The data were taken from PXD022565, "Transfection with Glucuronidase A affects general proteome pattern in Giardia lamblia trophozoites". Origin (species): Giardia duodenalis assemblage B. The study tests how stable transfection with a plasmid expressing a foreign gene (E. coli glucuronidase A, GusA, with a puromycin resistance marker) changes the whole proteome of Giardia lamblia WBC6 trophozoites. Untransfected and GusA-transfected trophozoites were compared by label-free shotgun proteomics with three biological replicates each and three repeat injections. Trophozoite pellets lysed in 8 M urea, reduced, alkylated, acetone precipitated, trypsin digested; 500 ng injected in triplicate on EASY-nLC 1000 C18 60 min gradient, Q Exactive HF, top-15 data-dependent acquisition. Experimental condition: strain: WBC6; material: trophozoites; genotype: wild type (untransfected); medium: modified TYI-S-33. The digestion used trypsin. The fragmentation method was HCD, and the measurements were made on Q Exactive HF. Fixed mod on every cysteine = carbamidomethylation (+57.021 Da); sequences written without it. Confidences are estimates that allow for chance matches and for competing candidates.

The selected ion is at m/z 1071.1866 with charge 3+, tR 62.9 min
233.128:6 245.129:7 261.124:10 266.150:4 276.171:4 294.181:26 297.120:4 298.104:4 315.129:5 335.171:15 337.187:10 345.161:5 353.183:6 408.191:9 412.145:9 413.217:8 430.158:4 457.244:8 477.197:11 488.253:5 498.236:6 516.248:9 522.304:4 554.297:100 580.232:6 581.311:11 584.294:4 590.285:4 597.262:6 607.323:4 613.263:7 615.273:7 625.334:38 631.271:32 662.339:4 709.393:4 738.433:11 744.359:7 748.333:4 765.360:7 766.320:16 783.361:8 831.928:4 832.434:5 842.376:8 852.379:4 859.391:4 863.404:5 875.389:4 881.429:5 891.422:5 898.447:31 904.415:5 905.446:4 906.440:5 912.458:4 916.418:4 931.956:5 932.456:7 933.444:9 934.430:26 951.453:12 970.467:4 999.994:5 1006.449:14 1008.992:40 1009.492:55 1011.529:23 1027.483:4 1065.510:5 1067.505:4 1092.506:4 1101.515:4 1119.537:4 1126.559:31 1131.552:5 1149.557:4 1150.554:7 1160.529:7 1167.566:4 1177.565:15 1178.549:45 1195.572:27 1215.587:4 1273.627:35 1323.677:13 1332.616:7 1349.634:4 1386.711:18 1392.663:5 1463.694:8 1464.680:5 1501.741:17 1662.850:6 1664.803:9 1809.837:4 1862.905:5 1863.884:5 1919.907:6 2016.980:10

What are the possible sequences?
QGEDGKPAPAPFPGPTYDLFDICIAPYFK
Confidence in the match: almost certain
Runners-up: n/a

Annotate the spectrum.
PY-CO internal at 233.128, PF internal at 245.129, PY internal at 261.124, PAP internal at 266.150, y(2)-H2O at 276.171, y(2) at 294.181, b(3)-H2O at 297.120, b(3)-NH3 at 298.104, b(3) at 315.129, PAPA internal at 337.187, CIA internal at 345.161, PGPT internal at 353.183, PYF internal at 408.191, b(4)-H2O at 412.145, PAPF internal at 413.217, b(4) at 430.158, y(3) at 457.244, PTYD internal at 477.197, b(11)-NH3^2 at 516.248, y(4) at 554.297, PAPAPF internal at 581.311, PTYDL internal at 590.285, b(6)-H2O at 597.262, b(6) at 615.273, y(5) at 625.334, PGPTYD internal at 631.271, b(8)-H2O at 765.360, b(8) at 783.361, y(7)-NH3 at 881.429, y(7) at 898.447, b(18)-H2O^2 at 904.415, y(15)^2 at 931.956, y(15)^2 isotope at 932.456, b(10)-H2O at 933.444, b(10)-NH3 at 934.430, b(10) at 951.453, y(17)-H2O^2 at 999.994, y(17)^2 at 1008.992, y(27)^3 at 1009.492, y(8) at 1011.529, prec-NH3^3 at 1065.510, b(21)-NH3^2 at 1092.506, y(9) at 1126.559, b(12)-H2O at 1177.565, b(12)-NH3 at 1178.549, b(12) at 1195.572, y(10) at 1273.627, b(14)-NH3 at 1332.616, y(11) at 1386.711, y(12) at 1501.741, y(13) at 1664.803, y(15) at 1862.905, y(16) at 1919.907, y(17) at 2016.980